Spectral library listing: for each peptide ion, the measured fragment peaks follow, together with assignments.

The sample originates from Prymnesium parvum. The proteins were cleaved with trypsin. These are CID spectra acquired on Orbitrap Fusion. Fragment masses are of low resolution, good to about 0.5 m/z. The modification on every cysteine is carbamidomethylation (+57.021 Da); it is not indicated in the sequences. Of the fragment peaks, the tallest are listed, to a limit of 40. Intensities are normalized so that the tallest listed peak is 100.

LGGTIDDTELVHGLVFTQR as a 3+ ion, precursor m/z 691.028
311.1|14 (b4-H2O); 329.2|8 (b4); 396.3|6; 414.2|4 (a5)
424.3|22 (b5-H2O); 426.2|6; 442.3|9 (b5); 479.2|12 (y8++)
528.8|10 (y9++); 529.3|6; 539.2|5 (b6-H2O); 551.2|7 (y4)
557.3|5 (b6); 585.4|5 (y10++); 617.3|5 (b12-H2O++); 618.4|5
628.3|16; 643.4|5; 647.4|9; 650.3|7 (y5)
672.3|6 (b7); 673.9|12; 679.0|10; 681.9|11
685.1|9 (precursor-H2O+++); 700.4|9 (y12++); 757.9|22 (y13++); 762.4|8
763.4|5; 806.5|5 (y14-H2O++); 815.5|100 (y14++); 820.5|16 (y7)
823.0|12; 872.0|60 (y15++); 905.8|11; 922.5|13 (y16++)
941.9|5 (y17-H2O++); 951.0|23 (y17++); 970.5|12 (y18-H2O++); 979.6|44 (y18++)
Probability: 99%

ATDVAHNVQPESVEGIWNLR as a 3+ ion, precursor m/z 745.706
288.2|14 (y2); 397.2|43; 402.2|25 (y3); 542.3|19
547.8|18; 571.2|11; 588.4|100 (y4); 589.3|13 (y4 M+1)
616.3|14 (b12-H2O++); 641.3|12 (y11-H2O++); 650.3|61 (y11++ or y17+++); 650.9|19
652.2|12; 652.8|12; 665.8|46 (b13-H2O++); 674.8|25 (b13++)
675.3|13; 701.4|22 (y5); 725.4|11; 730.4|20 (b14-H2O++)
730.9|14; 733.8|11; 736.8|28; 758.4|98 (y6)
759.3|24 (y6 M+1); 767.8|22 (b15++); 772.4|13; 808.5|16 (b8)
815.8|11; 824.4|47 (b16++); 824.9|32; 887.5|79 (y7)
917.4|17 (b17++); 917.9|12; 936.4|100 (b9); 937.5|18 (b9 M+1)
1030.9|20 (b19++); 1073.5|15 (y9); 1094.6|84; 1299.6|23 (y11)
Probability: 99%